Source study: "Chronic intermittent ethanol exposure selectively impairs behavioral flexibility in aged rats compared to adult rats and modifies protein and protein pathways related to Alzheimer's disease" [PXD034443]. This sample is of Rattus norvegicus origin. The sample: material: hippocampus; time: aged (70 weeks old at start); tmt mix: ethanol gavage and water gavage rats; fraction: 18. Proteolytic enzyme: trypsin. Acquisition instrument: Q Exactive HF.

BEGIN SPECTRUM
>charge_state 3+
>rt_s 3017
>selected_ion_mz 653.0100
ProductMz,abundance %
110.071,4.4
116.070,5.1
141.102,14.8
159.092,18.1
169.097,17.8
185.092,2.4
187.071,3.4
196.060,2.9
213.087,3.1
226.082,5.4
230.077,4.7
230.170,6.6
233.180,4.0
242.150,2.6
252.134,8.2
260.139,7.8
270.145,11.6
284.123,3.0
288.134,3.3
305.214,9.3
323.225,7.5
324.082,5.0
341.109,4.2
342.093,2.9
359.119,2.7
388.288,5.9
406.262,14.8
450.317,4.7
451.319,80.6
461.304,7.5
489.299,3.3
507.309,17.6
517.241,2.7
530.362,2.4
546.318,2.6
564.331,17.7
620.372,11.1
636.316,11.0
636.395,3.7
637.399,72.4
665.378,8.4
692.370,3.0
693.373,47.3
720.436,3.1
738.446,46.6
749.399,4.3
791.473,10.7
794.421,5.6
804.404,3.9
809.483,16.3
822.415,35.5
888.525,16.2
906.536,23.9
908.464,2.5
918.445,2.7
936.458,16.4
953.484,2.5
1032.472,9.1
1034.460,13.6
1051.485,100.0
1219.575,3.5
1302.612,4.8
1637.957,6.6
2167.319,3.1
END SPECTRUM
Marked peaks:
| m/z | ion |
|---|---|
| 1051.485 | b7 |
| 451.319 | y1 |
| 637.399 | y2 |
| 693.373 | b4 |
| 738.446 | y3 |
| 822.415 | b5 |
| 906.536 | y5 |
| 159.092 | W immonium |
| 169.097 | int. PA |
| 564.331 | b3 |
| 507.309 | b2 |
| 936.458 | b6 |
| 809.483 | y4 |
| 888.525 | y5-H2O |
| 406.262 | b1 |
| 141.102 | int. PA-CO |
| 1034.460 | b7-NH3 |
| 270.145 | int. PAT |
| 620.372 | y2-NH3 |
| 791.473 | y4-H2O |
| 305.214 | intact tag |
| 665.378 | a4 |
| 252.134 | int. PAT-H2O |
| 260.139 | int. TW-CO |
| 794.421 | a5 |
| 1302.612 | b10-H2O |
| 230.077 | int. ND |
| 341.109 | int. END-H2O |
| 804.404 | b5-H2O |
| 1219.575 | b9 |
| 187.071 | int. GE |
| 489.299 | b2-H2O |
| 288.134 | int. TW |
| 213.087 | int. DP |
| 720.436 | y3-H2O |
| 284.123 | int. DPA |
| 918.445 | b6-H2O |
| 359.119 | int. END |
| 546.318 | b3-H2O |
| 908.464 | a6 |
| 185.092 | int. DP-CO |
Plausible peptides:
1) [TMTpro]-TTGEENDPATWK[TMTpro] - 99%
Modified residues: a TMTpro tag on the N-terminus and a TMTpro tag on K12
Molecular formula: C73[13C]14H135N17[15N]4O29
Theoretical neutral mass: 1956.0086 Da
Explained intensity: 86%
Backbone bonds with an ion: 11 of 11
From protein: Dynamin-1-like protein (Dnm1l, O35303)
Organism: Rattus norvegicus
Residues the ladder does not order: none